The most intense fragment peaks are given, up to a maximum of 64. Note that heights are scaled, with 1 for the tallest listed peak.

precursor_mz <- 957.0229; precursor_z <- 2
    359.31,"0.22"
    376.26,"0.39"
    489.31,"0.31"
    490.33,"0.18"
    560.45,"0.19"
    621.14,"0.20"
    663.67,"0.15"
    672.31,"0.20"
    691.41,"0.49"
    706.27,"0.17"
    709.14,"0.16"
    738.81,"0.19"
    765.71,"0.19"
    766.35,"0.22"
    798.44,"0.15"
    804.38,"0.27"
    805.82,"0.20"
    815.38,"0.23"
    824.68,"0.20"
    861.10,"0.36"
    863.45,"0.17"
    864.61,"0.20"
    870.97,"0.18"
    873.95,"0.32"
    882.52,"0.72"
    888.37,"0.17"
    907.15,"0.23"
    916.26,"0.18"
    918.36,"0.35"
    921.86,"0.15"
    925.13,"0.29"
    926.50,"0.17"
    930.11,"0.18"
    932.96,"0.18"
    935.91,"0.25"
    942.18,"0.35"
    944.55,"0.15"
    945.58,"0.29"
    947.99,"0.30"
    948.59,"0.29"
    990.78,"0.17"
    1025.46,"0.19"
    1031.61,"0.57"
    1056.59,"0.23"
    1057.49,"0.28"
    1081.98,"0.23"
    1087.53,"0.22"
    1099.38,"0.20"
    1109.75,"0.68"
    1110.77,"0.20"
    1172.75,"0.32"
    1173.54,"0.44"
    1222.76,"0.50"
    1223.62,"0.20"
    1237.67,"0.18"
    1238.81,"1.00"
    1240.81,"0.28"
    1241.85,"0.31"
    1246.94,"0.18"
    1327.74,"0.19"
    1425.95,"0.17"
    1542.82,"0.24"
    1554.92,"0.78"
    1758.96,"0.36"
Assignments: {"1554.92": "b13", "882.52": "y8", "1109.75": "y11", "1031.61": "b8", "1222.76": "y12", "691.41": "b4", "918.36": "b7", "1241.85": "b10", "947.99": "precursor-H2O(2+)", "804.38": "b5", "359.31": "y3", "1223.62": "y12 iso1", "672.31": "y6", "1110.77": "y11 iso1", "864.61": "y8-H2O", "560.45": "b3", "1425.95": "b12"}
Putative peptide: [+229.1629]-QN[+0.9840]SMLGGLPIAIEPSR - leaning, 70% / [+229.1629]-Q[+0.9840]NSMLGGLPIAIEPSR - doubtful, 25%
Too few site-determining ions to place the modification firmly.
Protein: Ribosome production factor 1 (PAPYR_6219, A0ABQ8UI52) | Protein positions: 347-362 | Taxon: Paratrimastix pyriformis

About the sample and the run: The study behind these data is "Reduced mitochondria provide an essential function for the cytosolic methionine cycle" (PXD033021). Species of origin: Paratrimastix pyriformis. Recorded for this sample: material: cells; tmt channels: differential centrifugation subcellular fractions (LOPIT). Digestion of the proteins employed trypsin. Mass spectrometer: Orbitrap Fusion. Fragmentation method: CID. The fragment scans are low resolution (about ±0.5 m/z).